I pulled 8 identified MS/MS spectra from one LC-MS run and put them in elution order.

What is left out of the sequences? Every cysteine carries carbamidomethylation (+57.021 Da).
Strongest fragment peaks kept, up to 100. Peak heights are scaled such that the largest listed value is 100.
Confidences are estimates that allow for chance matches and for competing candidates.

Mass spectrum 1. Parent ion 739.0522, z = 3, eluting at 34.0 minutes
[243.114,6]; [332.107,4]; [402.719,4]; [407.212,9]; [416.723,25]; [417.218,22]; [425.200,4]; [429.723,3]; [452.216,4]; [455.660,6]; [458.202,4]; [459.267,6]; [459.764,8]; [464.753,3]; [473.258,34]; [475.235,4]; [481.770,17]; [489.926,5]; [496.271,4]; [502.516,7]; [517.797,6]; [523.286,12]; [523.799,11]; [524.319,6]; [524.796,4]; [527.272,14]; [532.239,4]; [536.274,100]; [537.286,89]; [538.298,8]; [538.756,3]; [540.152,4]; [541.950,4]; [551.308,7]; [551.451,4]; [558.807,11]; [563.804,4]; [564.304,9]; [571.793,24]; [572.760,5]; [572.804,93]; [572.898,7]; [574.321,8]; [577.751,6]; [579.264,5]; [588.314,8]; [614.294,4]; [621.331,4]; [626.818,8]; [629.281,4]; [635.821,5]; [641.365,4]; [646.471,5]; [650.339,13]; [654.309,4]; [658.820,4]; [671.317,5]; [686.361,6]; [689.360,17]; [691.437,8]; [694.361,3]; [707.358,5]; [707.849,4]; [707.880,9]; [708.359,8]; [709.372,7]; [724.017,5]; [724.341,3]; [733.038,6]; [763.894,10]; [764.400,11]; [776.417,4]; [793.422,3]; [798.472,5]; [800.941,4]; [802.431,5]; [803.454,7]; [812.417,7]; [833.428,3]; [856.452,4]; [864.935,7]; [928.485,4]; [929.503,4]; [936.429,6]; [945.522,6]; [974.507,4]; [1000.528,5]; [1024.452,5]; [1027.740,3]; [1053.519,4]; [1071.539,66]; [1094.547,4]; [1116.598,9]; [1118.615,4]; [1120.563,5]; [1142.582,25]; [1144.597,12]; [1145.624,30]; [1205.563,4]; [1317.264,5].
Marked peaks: y5 at 588.31, y6 +T at 689.36, y7 +L at 802.43, y9 +GD at 974.51, y10 +P at 1071.54, y10^2+ at 536.27, y11 +A at 1142.58, y11^2+ at 571.79, y12^2+ +Q at 635.82, b6^2+ at 416.72, b7 +L at 945.52, b7^2+ at 473.26, b8^2+ +Q at 537.29, b9 +A at 1144.60, b9^2+ at 572.80, b10^2+ +P at 621.33, b12^2+ +GD at 707.36, b13^2+ +L at 763.89, y10-18 at 1053.52, y10-18^2+ at 527.27, y12-18^2+ at 626.82, b7-17 at 928.49, b7-17^2+ at 464.75, b9-18^2+ at 563.80, precursor-18^3+ at 733.04, internal PHFLQA at 694.36, b13^2+ isotope at 764.40
Top candidate: FFRPHFLQAPGDLTVQEGR
Confidence: 0.90
Calculated mass: 2214.1334 Da
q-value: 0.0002
Order not fixed by the main ion series: F1-F6, G11-D12, V15-R19

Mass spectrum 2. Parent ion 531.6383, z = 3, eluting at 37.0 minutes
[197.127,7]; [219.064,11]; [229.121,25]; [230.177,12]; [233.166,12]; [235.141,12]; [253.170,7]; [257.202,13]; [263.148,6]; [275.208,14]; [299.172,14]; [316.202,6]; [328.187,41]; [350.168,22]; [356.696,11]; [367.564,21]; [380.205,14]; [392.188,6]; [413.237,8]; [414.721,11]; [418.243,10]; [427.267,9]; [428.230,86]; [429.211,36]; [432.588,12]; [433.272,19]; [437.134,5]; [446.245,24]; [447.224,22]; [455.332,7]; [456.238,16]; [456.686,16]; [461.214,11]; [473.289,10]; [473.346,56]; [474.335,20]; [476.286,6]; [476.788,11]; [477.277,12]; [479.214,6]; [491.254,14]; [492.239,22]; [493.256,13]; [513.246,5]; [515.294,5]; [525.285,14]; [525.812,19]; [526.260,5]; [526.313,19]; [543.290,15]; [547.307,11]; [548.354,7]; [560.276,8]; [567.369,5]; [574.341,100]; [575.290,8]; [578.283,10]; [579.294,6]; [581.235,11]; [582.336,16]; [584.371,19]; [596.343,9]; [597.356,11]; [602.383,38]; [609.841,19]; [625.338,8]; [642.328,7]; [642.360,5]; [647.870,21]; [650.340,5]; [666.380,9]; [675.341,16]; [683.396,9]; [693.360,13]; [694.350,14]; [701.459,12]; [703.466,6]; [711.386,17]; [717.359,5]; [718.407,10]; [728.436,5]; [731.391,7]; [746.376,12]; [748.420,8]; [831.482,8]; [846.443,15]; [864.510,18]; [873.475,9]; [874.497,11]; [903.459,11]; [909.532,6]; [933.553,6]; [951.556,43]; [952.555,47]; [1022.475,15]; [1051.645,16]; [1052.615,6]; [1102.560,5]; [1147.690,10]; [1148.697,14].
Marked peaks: y2 +KK at 275.21, y4 +VV at 473.35, y5 +E at 602.38, y6 +V at 701.46, y7 +Y at 864.51, y8 +S at 951.56, y8^2+ at 476.29, y9^2+ +V at 525.81, y10 +P at 1147.69, y10^2+ at 574.34, y11^2+ +F at 647.87, b3 +QGI at 299.17, b4 +F at 446.25, b5 +P at 543.29, b6 +V at 642.36, y4-18 at 455.33, y5-18 at 584.37, y8-18 at 933.55, b4-18 at 428.23, b4-17 at 429.21, b5-18 at 525.29, b5-17 at 526.26, b6-17 at 625.34, b7-18 at 711.39, b10-18 at 1102.56, a4 at 418.24, internal VEV at 328.19, internal PVSY at 447.22, internal SYVE at 479.21, internal YVEV at 491.25, internal PVSYVE at 675.34, y9^2+ isotope at 526.31, y8 isotope at 952.56, y10 isotope at 1148.70
Top candidate: QGIFPVSYVEVVKK
Confidence: 0.99
Calculated mass: 1591.8974 Da
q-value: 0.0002
Order not fixed by the main ion series: Q1-I3

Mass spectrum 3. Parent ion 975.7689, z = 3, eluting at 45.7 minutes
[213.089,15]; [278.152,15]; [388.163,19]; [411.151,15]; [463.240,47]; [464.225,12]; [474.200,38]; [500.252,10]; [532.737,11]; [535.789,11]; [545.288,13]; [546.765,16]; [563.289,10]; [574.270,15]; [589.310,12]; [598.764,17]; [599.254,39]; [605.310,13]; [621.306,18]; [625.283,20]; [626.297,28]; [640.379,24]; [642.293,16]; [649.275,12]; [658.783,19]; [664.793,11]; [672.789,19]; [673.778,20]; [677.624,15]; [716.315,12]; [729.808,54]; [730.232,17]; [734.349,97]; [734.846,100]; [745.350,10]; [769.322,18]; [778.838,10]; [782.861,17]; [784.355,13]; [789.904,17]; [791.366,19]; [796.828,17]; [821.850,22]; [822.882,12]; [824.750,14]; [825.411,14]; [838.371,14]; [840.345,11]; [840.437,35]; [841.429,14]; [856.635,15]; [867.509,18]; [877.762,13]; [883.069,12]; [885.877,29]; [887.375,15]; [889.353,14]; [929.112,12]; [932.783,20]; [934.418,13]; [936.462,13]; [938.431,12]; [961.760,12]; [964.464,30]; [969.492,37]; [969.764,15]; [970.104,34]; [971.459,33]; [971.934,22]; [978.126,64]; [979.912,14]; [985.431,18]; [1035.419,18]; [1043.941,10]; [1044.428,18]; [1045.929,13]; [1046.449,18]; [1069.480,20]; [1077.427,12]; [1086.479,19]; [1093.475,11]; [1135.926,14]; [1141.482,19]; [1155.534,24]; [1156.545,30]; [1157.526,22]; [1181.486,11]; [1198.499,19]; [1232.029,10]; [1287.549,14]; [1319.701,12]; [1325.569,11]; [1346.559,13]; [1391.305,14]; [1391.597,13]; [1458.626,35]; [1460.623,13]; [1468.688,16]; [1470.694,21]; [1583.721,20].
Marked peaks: y2 +MK at 278.15, y4 +NA at 463.24, y5 +Y at 626.30, y7 +TL at 840.44, y10 +DAE at 1155.53, y11^2+ +Q at 642.29, y13^2+ +PS at 734.35, y14^2+ +N at 791.37, b4 at 464.23, b5 +V at 563.29, b8 +CDF at 985.43, b10^2+ +PD at 599.25, b11^2+ +F at 672.79, b12 +N at 1458.63, b12^2+ at 729.81, b14^2+ +PS at 821.85, b15^2+ +Q at 885.88, b21^2+ at 1232.03, y14-17^2+ at 782.86, y19-17^2+ at 1093.48, b5-18 at 545.29, b9-18^2+ at 532.74, b13-18^2+ at 769.32, b20-18^2+ at 1141.48, precursor-18^3+ at 969.76, precursor-17^3+ at 970.10, internal PDFN at 474.20, y13^2+ isotope at 734.85, y10 isotope at 1156.55
Top candidate: YRGSVCDFPDFNPSQDAETLYNAMK
Confidence: 0.99
Calculated mass: 2924.2745 Da
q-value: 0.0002
Order not fixed by the main ion series: Y1-S4, C6-F8, P9-D10, P13-S14, D16-E18, T19-L20, N22-A23, M24-K25

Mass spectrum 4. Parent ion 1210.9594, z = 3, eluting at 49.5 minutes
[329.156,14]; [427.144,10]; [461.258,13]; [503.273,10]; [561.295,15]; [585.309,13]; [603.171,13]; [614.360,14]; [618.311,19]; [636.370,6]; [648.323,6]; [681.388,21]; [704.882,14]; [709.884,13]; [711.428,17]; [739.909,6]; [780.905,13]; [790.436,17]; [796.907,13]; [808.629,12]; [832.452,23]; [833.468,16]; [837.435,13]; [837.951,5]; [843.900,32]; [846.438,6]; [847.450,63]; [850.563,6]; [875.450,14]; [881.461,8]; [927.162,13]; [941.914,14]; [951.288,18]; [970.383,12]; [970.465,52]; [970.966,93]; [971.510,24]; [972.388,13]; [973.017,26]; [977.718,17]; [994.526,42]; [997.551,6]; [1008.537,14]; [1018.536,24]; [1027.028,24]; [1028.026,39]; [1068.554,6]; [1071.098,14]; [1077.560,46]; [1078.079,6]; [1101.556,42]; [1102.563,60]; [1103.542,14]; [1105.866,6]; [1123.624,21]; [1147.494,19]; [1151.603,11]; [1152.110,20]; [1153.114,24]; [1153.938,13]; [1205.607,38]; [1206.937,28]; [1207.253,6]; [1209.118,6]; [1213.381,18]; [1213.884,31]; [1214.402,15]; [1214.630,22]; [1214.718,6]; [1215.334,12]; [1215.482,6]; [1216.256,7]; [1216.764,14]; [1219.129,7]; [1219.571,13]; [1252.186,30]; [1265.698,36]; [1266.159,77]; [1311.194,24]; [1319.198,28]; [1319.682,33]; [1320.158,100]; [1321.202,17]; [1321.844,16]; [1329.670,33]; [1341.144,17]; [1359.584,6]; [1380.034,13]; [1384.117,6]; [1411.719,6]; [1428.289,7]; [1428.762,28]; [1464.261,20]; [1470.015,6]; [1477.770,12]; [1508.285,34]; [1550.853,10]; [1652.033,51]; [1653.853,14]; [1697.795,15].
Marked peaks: y5 at 561.30, y6 +G at 618.31, y9 +VAS at 875.45, y11 +PE at 1101.56, y12 +L at 1214.63, y13 +D at 1329.67, y17^2+ at 843.90, y20^2+ +PGV at 970.47, y21^2+ +L at 1027.03, y22^2+ +T at 1077.56, b3 +GDR at 329.16, b9 at 881.46, b10 +L at 994.53, b15 at 1477.77, b17^2+ +TL at 846.44, b20^2+ +PGV at 973.02, b24^2+ at 1151.60, b25^2+ +D at 1209.12, y14-17 at 1411.72, y22-18^2+ at 1068.55, b16-18^2+ at 780.91, b17-18^2+ at 837.44, b17-17^2+ at 837.95, y20^2+ isotope at 970.97, b24^2+ isotope at 1152.11
Top candidate: GDRPGIDVALPTGEVTLPGVSGNVDLPEVASGDLEGK
Confidence: 0.90
Calculated mass: 3629.8424 Da
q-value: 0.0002
Order not fixed by the main ion series: G1-R3, P4-A9, P11-V15, P18-V20, S21-V24, P27-E28, V29-S31, D33-K37

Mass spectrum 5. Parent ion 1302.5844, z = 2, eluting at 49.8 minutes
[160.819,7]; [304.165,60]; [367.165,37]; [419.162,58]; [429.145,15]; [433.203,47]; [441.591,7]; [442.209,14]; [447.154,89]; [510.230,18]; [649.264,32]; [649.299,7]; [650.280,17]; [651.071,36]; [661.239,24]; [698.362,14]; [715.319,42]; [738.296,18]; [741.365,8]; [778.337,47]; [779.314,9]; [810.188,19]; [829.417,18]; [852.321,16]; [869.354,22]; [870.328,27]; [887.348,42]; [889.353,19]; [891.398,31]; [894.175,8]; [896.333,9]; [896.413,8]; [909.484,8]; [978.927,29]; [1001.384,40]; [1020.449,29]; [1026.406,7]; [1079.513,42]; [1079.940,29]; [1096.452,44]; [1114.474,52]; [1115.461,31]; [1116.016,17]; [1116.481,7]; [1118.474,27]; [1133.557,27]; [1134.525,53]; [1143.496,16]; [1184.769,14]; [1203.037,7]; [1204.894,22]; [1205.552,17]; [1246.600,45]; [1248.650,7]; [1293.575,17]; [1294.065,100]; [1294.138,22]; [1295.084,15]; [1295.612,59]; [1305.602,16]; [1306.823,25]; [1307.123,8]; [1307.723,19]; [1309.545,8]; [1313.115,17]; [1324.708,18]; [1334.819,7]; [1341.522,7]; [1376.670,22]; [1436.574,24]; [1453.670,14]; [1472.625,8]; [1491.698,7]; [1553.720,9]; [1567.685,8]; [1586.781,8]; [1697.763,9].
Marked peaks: y2 +ER at 304.17, y3 +E at 433.20, y6 +ESE at 778.34, y7 +L at 891.40, y8 +E at 1020.45, y10 +LL at 1246.60, y18^2+ at 1079.51, b4 at 447.15, b8 at 887.35, b9 +N at 1001.38, b10 +I at 1114.47, b4-18 at 429.15, b10-18 at 1096.45, b12-17 at 1341.52, b14-17 at 1567.69, a4 at 419.16, precursor-18^2+ at 1293.58, precursor-17^2+ at 1294.07
Top candidate: EADMPDEVNIDELLELESEEER
Confidence: 0.90
Calculated mass: 2603.1432 Da
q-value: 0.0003
Order not fixed by the main ion series: E1-M4, P5-V8, D11-E12, E17-E19, E21-R22

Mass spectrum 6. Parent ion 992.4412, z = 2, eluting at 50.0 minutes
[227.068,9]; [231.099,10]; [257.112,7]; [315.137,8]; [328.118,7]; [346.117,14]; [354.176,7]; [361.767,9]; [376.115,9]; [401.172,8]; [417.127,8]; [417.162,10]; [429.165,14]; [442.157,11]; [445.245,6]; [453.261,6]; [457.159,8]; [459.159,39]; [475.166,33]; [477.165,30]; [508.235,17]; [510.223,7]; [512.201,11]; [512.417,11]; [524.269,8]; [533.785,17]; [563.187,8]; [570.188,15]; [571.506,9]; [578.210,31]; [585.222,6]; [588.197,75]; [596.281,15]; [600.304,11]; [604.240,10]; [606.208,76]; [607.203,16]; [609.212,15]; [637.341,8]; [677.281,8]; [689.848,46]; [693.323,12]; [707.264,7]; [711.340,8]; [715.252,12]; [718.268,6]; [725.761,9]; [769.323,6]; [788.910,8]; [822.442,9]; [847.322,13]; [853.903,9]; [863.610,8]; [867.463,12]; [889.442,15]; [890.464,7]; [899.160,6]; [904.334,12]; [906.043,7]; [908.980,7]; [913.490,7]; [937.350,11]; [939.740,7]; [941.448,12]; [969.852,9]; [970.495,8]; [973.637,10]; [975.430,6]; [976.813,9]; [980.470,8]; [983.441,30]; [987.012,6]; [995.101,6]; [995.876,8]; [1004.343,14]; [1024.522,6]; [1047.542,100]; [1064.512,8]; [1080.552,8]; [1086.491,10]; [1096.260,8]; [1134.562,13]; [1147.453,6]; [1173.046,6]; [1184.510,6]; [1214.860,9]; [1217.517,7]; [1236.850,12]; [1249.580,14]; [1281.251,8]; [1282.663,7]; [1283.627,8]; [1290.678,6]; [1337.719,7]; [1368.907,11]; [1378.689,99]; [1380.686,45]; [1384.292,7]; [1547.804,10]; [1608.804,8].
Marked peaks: y4 at 508.24, y9 at 1047.54, y9^2+ at 524.27, y10 +S at 1134.56, y12 +PF at 1378.69, y12^2+ at 689.85, y14 +TE at 1608.80, b3 +MED at 376.12, b4 +T at 477.17, b5 +E at 606.21, b8 +PFS at 937.35, y15-17^2+ at 853.90, b4-18 at 459.16, b5-18 at 588.20, a5 at 578.21, precursor-18^2+ at 983.44, internal TE at 231.10, internal EDTE at 475.17
Top candidate: MEDTEPFSPELLSAMMR
Confidence: 0.90
Calculated mass: 1982.8788 Da
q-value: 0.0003
Order not fixed by the main ion series: M1-D3, P6-F7, P9-S13, A14-R17

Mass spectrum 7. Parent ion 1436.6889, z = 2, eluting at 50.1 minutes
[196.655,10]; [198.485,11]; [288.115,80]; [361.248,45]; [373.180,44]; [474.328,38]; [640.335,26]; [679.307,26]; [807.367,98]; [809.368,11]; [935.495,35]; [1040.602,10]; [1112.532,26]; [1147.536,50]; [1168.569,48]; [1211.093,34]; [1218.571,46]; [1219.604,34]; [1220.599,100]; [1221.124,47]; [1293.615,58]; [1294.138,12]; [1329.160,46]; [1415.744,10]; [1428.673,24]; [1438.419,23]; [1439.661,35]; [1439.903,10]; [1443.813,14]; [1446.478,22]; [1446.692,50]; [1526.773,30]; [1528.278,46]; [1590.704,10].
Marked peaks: y3 +TIK at 361.25, y4 +L at 474.33, y22^2+ at 1219.60, b3 +ESA at 288.12, b6 +FPF at 679.31, b7 +Q at 807.37, b11 at 1147.54, b12 +A at 1218.57, b14 +EV at 1446.69, y22-17^2+ at 1211.09, b14-18 at 1428.67
Top candidate: ESAFPFQPGSVAEVCVSFNETDLTIK
Confidence: 0.90
Calculated mass: 2871.3637 Da
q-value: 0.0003
Order not fixed by the main ion series: E1-A3, P5-F6, P8-V11, E13-V14, C15-D22, T24-K26

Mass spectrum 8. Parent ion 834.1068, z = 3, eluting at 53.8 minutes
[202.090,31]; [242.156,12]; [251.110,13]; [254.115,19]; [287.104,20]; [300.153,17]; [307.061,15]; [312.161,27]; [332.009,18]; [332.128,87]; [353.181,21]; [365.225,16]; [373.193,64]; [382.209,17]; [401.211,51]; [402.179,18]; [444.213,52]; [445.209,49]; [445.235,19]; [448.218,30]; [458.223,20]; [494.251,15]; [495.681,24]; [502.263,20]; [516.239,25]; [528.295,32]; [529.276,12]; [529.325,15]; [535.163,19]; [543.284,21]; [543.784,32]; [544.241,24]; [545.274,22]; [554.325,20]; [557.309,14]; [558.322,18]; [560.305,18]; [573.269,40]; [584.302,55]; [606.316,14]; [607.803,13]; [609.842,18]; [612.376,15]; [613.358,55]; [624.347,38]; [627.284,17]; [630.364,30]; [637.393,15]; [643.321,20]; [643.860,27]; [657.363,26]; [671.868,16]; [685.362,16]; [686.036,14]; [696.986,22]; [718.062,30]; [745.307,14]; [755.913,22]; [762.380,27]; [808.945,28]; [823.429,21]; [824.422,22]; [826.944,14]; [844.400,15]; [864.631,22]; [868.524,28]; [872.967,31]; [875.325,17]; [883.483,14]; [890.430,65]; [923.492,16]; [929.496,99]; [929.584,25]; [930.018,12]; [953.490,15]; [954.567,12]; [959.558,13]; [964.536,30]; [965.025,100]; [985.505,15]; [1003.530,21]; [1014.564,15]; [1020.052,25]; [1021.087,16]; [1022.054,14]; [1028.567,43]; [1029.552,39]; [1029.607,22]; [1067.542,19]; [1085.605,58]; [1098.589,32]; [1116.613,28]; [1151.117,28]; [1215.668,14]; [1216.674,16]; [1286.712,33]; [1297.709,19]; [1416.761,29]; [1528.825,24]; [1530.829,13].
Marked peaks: y6 at 762.38, y7 +Q at 890.43, y8 +I at 1003.53, y8^2+ at 502.26, y9 +L at 1116.61, y10 +V at 1215.67, y11 +A at 1286.71, y11^2+ at 643.86, y13 +LE at 1528.83, y17^2+ at 964.54, y18^2+ +Q at 1028.57, b3 +AEM at 332.13, b4 +L at 445.21, b5 +Q at 573.27, y4-18 at 544.24, y5-18 at 643.32, y8-18 at 985.51, y9-18 at 1098.59, y13-18^2+ at 755.91, y18-17^2+ at 1020.05, b6-17 at 627.28, b10-18 at 1067.54, a5 at 545.27, internal MLQ at 373.19, internal QSLE at 458.22, y10 isotope at 1216.67
Top candidate: AEMLQALQSLEAVLIQTVYDHK
Confidence: 0.90
Calculated mass: 2499.3043 Da
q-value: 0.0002
Order not fixed by the main ion series: A1-M3, A6-S9, L10-E11, T17-K22

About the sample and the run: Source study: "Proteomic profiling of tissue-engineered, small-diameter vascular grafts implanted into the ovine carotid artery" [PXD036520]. This one is from Ovis aries. The proteins were cleaved with trypsin. MS/MS acquired on timsTOF Pro.